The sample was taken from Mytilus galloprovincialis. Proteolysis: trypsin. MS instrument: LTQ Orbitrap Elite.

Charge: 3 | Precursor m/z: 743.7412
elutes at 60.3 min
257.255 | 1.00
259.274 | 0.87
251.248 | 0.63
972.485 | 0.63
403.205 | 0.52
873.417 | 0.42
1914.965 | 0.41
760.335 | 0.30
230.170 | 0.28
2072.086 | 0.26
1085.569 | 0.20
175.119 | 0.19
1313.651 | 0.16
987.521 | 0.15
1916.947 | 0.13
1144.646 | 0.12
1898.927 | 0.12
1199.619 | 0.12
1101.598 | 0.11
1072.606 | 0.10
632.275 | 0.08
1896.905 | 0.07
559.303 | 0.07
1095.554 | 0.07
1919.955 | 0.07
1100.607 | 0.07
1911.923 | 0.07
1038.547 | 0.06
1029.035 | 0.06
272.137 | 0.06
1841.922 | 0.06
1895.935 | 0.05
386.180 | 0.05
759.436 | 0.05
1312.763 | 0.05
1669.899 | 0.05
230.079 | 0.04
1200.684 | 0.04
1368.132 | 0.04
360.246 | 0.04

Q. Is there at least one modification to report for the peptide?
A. Yes: a TMT 6/10/11-plex tag on the N-terminus and a TMT 6/10/11-plex tag on K5.

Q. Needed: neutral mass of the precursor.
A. 2228.202 Da, calculated as (m/z − 1.00728) × 3.

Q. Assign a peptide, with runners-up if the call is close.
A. [+229.1629]-GTGNK[+229.1629]NNIVIQNDNNR (99%)

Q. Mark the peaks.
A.
175.119 y1
403.205 y3
632.275 y5
760.335 y6
873.417 y7
972.485 y8
1085.569 y9
1199.619 y10
1313.651 y11
559.303 b4
1144.646 b7
272.137 y2-NH3
386.180 y3-NH3
360.246 a2
230.170 whole tag

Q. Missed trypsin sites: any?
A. It contains 1, located after K5.

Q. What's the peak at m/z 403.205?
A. m/z 403.205 is y3: the last 3 residues (NNR), charge 1+.